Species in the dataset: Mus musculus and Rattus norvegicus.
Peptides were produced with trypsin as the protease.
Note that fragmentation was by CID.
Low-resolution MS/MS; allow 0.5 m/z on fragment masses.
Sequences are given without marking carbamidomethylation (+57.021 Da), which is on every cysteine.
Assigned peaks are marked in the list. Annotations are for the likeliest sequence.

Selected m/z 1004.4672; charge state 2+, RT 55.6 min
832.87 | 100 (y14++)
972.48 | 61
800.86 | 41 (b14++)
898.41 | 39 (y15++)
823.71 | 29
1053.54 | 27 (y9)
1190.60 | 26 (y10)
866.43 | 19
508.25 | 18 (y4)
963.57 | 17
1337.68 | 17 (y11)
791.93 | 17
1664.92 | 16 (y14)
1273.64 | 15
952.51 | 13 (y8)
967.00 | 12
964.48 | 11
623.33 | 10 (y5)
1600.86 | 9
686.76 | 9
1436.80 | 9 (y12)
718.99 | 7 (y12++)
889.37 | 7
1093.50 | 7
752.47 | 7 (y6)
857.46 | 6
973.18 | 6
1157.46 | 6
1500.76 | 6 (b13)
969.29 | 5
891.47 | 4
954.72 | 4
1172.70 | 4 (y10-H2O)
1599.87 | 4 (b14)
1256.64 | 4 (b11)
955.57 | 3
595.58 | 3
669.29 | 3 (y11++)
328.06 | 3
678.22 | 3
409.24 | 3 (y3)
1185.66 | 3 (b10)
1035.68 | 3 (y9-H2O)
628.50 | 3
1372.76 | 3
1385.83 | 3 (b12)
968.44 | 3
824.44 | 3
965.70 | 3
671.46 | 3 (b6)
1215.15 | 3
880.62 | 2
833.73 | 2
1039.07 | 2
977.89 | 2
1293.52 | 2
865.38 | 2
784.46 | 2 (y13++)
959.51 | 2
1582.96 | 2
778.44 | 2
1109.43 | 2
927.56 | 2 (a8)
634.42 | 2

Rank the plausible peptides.
VIMPMVM[Oxidation]HTEAEDVSFR, very strong, 99%

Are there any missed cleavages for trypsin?
None were missed.

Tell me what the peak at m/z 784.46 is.
Assignment for m/z 784.46: y13++, i.e. the last 13 residues (MVMHTEAEDVSFR), charge 2+.

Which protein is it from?
Neurexin-3 (Nrxn3, Q6P9K9, Mus musculus), residues 696 to 712; the same sequence is also encoded elsewhere (other genes: 3).

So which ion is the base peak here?
Ion y14++ is the peak at m/z 832.87: the last 14 residues (PMVMHTEAEDVSFR), charge 2+.